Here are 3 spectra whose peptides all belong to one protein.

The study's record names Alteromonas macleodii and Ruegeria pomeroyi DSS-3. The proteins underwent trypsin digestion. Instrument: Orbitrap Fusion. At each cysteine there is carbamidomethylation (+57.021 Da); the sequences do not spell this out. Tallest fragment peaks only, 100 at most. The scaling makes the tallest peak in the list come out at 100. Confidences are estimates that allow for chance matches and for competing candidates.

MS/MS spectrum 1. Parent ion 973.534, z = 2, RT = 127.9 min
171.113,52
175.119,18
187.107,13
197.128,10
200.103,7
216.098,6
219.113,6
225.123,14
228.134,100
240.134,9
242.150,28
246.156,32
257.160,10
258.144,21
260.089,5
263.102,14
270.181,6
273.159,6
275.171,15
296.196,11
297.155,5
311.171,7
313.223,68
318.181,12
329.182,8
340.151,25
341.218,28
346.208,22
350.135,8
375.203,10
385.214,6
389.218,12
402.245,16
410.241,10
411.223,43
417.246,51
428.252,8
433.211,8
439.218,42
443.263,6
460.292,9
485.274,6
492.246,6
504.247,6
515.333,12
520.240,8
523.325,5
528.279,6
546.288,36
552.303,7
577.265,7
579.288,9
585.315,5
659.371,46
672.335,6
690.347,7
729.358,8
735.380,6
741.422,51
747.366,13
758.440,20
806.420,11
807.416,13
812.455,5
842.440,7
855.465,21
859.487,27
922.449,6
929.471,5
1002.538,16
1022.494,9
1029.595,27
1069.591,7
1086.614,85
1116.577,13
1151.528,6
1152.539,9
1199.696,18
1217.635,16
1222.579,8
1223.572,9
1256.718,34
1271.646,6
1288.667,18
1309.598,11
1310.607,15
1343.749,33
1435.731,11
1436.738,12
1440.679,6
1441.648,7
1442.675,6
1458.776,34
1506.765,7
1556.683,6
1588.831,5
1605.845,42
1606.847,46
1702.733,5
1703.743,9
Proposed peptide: AVGIFDSGLGGLTVLEAAQK [0.99]
Peak labels:
* 275.171 = y2
* 346.208 = y3
* 417.246 = y4
* 546.288 = y5
* 659.371 = y6
* 758.440 = y7
* 859.487 = y8
* 1029.595 = y10
* 1086.614 = y11
* 1199.696 = y12
* 1256.718 = y13
* 1343.749 = y14
* 1458.776 = y15
* 1605.845 = y16
* 171.113 = b2
* 228.134 = b3
* 341.218 = b4
* 690.347 = b7
* 747.366 = b8
* 257.160 = y2-H2O
* 258.144 = y2-NH3
* 329.182 = y3-NH3
* 528.279 = y5-H2O
* 1069.591 = y11-NH3
* 1588.831 = y16-NH3
* 672.335 = b7-H2O
* 729.358 = b8-H2O
* 842.440 = b9-H2O
* 313.223 = a4
* 200.103 = internal AQ
* 260.089 = internal DSG
* 263.102 = internal FD
* 270.181 = internal VGI
* 318.181 = internal GIF
* 350.135 = internal FDS
* 433.211 = internal GIFD
* 1606.847 = y16 13C
Another precursor seems to contribute: LQFDMSAETDAGVAFDAR, 2+, precursor 972.44. Ions: y1 175.119, b2 242.150, y2 246.156, b3 389.218, b4 504.247, y5 579.288, y7 735.380, y8 806.420, y10 1022.494, y11 1151.528, y13 1309.598, y16 1702.733

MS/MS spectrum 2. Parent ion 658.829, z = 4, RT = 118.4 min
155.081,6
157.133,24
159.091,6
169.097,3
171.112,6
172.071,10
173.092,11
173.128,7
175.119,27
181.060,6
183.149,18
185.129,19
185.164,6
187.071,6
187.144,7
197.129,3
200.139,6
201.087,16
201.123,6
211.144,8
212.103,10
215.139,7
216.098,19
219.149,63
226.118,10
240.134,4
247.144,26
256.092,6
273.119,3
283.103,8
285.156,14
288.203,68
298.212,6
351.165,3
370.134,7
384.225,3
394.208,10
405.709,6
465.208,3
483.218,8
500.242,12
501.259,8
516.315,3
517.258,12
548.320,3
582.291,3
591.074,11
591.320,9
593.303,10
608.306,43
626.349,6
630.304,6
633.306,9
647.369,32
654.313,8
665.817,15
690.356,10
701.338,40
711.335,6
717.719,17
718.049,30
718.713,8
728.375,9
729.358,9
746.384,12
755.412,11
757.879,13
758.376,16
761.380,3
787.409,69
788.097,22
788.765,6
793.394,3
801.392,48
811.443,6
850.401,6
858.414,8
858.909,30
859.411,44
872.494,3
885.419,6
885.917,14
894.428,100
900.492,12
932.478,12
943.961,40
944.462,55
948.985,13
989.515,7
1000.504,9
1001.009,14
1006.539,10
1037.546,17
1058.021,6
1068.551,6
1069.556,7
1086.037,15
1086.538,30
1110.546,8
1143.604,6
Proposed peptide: VFSQGNLVADSLADYLERHPNMR [0.99]
Peak labels:
* 175.119 = y1
* 517.258 = y4
* 654.313 = y5
* 405.709 = y6++
* 608.306 = y9++
* 665.817 = y10++
* 701.338 = y11++
* 757.879 = y12++
* 801.392 = y13++
* 858.909 = y14++
* 894.428 = y15++
* 943.961 = y16++
* 1000.504 = y17++
* 1086.037 = y19++
* 247.144 = b2
* 746.384 = b7
* 793.394 = y6-NH3
* 850.401 = y14-NH3++
* 885.419 = y15-H2O++
* 885.917 = y15-NH3++
* 728.375 = b7-H2O
* 729.358 = b7-NH3
* 219.149 = a2
* 273.119 = internal SQG
* 285.156 = internal GNL
* 384.225 = internal GNLV
* 758.376 = y12++ 13C
* 859.411 = y14++ 13C
* 944.462 = y16++ 13C
* 1001.009 = y17++ 13C
* 1086.538 = y19++ 13C
Another precursor seems to contribute: ALLAEAGLPNGFETTLHLPPPSYAR, 4+, precursor 659.60. Ions: b2 185.129, b3 298.212, y5 593.303, b7 626.349, y6 690.356, y7 787.409, y8 900.492, y9 1037.546

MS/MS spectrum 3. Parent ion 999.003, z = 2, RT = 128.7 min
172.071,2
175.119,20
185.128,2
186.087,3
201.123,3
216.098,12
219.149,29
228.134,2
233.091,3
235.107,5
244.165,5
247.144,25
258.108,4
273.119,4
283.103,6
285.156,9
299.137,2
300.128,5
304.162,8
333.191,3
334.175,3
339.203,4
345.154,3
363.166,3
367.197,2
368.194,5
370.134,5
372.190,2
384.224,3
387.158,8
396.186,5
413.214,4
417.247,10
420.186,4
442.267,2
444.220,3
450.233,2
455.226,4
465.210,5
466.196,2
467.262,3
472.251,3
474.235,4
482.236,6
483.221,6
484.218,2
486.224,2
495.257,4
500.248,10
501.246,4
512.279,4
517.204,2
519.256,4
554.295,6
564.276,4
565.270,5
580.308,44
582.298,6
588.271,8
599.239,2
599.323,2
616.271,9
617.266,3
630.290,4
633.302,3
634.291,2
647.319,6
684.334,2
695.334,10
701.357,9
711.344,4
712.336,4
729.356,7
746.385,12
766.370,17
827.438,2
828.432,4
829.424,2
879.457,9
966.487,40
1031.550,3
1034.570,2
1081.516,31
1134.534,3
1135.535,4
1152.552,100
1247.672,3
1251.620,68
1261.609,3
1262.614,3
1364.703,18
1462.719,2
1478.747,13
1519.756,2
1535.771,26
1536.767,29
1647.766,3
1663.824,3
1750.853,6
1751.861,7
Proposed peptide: VFSQGNLVADSLADYLER [0.99]
Peak labels:
* 175.119 = y1
* 304.162 = y2
* 417.247 = y3
* 580.308 = y4
* 695.334 = y5
* 766.370 = y6
* 879.457 = y7
* 966.487 = y8
* 1081.516 = y9
* 1152.552 = y10
* 1251.620 = y11
* 1364.703 = y12
* 1478.747 = y13
* 1535.771 = y14
* 1663.824 = y15
* 1750.853 = y16
* 247.144 = b2
* 334.175 = b3
* 519.256 = b5
* 633.302 = b6
* 746.385 = b7
* 1134.534 = y10-H2O
* 1135.535 = y10-NH3
* 444.220 = b4-H2O
* 501.246 = b5-H2O
* 616.271 = b6-NH3
* 729.356 = b7-NH3
* 827.438 = b8-H2O
* 828.432 = b8-NH3
* 219.149 = a2
* 172.071 = internal GN
* 185.128 = internal LA
* 186.087 = internal QG
* 201.123 = internal SL
* 216.098 = internal SQ
* 228.134 = internal NL
* 235.107 = internal FS
* 273.119 = internal SQG
* 285.156 = internal GNL
* 300.128 = internal QGN
* 345.154 = internal FSQ-H2O
* 363.166 = internal FSQ
* 384.224 = internal GNLV
* 413.214 = internal QGNL
* 420.186 = internal FSQG
* 1536.767 = y14 13C
* 1751.861 = y16 13C

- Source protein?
  Glutamate racemase (murI, Q5LS93, Ruegeria pomeroyi).

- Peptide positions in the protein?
  AVGIFDSGLGGLTVLEAAQK (2-21), VFSQGNLVADSLADYLER (214-231), VFSQGNLVADSLADYLERHPNMR (214-236).

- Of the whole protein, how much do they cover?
  They account for 43 of the protein's 269 residues (16%).